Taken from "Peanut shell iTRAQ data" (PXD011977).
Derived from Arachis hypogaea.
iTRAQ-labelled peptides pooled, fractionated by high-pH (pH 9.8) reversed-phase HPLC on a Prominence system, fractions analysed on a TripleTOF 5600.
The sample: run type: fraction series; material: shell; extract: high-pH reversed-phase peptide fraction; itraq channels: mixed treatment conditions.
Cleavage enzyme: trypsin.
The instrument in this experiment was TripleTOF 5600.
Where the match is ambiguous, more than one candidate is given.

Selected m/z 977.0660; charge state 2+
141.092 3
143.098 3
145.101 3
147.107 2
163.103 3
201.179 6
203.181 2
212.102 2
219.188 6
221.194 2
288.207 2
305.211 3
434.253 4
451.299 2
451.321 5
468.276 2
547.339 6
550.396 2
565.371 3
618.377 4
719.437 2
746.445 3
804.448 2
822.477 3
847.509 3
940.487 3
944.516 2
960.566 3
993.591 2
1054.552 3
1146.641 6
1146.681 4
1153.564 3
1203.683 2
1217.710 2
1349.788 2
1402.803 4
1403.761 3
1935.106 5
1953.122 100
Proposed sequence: [iTRAQ8plex]-ELATQIQDEAVK[iTRAQ8plex], high
Modifications: an iTRAQ 8-plex tag on the N-terminus and an iTRAQ 8-plex tag on K12
Theoretical neutral mass: 1952.1040 Da
Mass error: +6.9 ppm
Backbone bonds with an ion: 7 of 11
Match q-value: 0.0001
Observed mass: 1952.117 Da
Labelled peaks:
141.092 3 unknown
143.098 3 unknown
145.101 3 unknown
147.107 2 unknown
163.103 3 unknown
201.179 6 unknown
203.181 2 unknown
212.102 2 unknown
219.188 6 unknown
221.194 2 unknown
288.207 2 unknown
305.211 3 tag ion
434.253 4 b1
451.299 2 unknown
451.321 5 y1
468.276 2 unknown
547.339 6 b2
550.396 2 y2
565.371 3 unknown
618.377 4 b3
719.437 2 b4
746.445 3 unknown
804.448 2 unknown
822.477 3 unknown
847.509 3 unknown
940.487 3 unknown
944.516 2 unknown
960.566 3 b6
993.591 2 unknown
1054.552 3 unknown
1146.641 6 unknown
1146.681 4 unknown
1153.564 3 unknown
1203.683 2 unknown
1217.710 2 unknown
1349.788 2 unknown
1402.803 4 unknown
1403.761 3 unknown
1935.106 5 unknown
1953.122 100 precursor